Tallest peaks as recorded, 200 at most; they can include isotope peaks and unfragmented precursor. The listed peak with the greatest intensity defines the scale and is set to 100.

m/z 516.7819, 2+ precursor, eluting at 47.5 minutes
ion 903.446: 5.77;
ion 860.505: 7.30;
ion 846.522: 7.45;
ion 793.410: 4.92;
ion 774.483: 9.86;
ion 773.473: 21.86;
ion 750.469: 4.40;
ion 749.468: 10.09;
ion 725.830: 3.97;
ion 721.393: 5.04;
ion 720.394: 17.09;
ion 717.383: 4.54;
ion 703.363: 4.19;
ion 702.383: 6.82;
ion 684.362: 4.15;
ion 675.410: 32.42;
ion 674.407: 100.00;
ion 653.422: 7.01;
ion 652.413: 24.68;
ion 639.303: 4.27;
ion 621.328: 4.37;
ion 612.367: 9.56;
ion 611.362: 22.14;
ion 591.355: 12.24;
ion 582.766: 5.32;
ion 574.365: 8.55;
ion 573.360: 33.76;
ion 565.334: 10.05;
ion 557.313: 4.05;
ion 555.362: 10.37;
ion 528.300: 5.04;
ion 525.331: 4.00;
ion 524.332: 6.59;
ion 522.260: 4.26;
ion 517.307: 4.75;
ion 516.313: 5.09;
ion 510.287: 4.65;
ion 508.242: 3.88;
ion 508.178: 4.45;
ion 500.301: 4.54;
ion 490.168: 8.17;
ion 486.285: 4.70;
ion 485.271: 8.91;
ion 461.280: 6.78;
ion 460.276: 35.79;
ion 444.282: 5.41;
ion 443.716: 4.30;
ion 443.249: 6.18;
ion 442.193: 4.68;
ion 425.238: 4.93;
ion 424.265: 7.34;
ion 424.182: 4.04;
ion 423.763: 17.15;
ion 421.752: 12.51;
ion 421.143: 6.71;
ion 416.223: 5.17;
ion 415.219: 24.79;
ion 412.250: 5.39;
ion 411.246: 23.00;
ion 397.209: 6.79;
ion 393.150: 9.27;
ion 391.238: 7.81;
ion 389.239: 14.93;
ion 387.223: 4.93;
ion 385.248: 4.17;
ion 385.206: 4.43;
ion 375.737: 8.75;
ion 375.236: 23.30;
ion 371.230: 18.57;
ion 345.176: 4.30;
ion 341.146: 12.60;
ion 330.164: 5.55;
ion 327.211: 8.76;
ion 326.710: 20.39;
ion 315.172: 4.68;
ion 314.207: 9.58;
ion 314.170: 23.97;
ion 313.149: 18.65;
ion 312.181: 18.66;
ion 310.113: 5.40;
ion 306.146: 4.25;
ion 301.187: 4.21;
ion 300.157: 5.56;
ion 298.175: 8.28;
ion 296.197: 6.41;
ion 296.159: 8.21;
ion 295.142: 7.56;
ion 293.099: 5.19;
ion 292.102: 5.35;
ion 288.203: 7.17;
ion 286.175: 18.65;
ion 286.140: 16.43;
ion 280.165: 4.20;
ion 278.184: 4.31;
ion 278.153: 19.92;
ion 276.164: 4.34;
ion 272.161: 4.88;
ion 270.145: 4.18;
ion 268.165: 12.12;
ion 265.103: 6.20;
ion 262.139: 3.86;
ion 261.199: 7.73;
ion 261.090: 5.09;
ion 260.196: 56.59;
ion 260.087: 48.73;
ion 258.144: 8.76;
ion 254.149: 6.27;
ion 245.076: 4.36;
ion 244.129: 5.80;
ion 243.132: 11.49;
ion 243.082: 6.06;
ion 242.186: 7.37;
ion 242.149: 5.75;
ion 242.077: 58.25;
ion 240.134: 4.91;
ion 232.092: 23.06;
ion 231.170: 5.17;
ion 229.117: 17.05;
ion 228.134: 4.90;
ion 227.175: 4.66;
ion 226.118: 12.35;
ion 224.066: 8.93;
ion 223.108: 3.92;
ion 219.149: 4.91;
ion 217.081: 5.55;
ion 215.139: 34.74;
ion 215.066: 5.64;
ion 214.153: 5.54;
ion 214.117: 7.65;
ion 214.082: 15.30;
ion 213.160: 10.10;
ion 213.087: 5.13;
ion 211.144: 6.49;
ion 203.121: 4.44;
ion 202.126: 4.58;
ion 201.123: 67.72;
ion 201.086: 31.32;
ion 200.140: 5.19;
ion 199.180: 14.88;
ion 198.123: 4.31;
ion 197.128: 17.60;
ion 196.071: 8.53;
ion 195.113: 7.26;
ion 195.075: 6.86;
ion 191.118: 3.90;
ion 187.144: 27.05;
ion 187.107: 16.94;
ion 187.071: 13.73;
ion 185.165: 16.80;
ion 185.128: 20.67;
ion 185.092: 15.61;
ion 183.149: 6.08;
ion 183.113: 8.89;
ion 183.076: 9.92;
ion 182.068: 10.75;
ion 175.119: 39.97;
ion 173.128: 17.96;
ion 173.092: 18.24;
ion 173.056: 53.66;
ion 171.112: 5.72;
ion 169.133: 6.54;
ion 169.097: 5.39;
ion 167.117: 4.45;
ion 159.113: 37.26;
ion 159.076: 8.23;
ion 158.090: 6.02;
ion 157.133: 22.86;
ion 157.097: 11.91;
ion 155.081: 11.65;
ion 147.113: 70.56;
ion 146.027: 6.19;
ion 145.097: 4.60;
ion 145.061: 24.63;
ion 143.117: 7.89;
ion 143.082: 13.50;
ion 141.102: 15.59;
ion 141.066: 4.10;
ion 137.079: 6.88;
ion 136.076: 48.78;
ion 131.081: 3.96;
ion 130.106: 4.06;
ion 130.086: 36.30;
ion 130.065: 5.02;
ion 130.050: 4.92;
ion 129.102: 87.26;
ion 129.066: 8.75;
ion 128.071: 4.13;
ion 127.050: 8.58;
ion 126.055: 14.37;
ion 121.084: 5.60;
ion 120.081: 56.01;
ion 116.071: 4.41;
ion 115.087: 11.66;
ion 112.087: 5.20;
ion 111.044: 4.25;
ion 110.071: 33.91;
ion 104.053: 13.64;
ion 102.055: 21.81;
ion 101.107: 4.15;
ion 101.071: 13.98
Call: DGSVTLAELK
Match confidence: near certain
Next best: none
Modifications: none
Chemical formula: C44H77N11O17
Matched intensity: 38%
Cleavages seen: 8 of 9
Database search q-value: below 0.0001
Protein: Reticulocalbin-3 (scf, Q9W0H8)
Location: 93-102
Precursor neutral mass: 1031.549 Da
Order not shown by the fragments: D1-G2
Fragment ions: 674.407 y6, 129.102 y1-18, 147.113 y1, 242.077 b3-18, 260.196 y2, 173.056 b2, 260.087 b3, 130.086 y1-17, 460.276 y4, 573.360 y5, 675.410 y6 13C, 415.219 int(TLAE), 145.061 a2, 314.170 int(LAE), 232.092 a3, 773.473 y7, 102.055 immonium E, 286.175 int(TLA), 371.230 y3-18, 389.239 y3, 341.146 b4-18, 421.752 y8-18^2+, 226.118 int(GSV-18), 268.165 int(TLA-18), 774.483 y7 13C, 314.207 int(VTL), 574.365 y5 13C, 296.159 int(LAE-18), 261.199 y2 13C, 242.186 y2-18, 860.505 y8, 461.280 y4 13C, 296.197 int(VTL-18), 443.249 y4-17, 243.082 b3-18 13C, 244.129 int(GSV), 416.223 int(TLAE) 13C, 261.090 b3 13C, 442.193 b5-18, 315.172 int(LAE) 13C, 345.176 int(GSVT), 101.107 immonium K

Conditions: The sample was prepared from Drosophila melanogaster. Protease for the digest: trypsin. The measurements used Q Exactive as the mass spectrometer and HCD for fragmentation.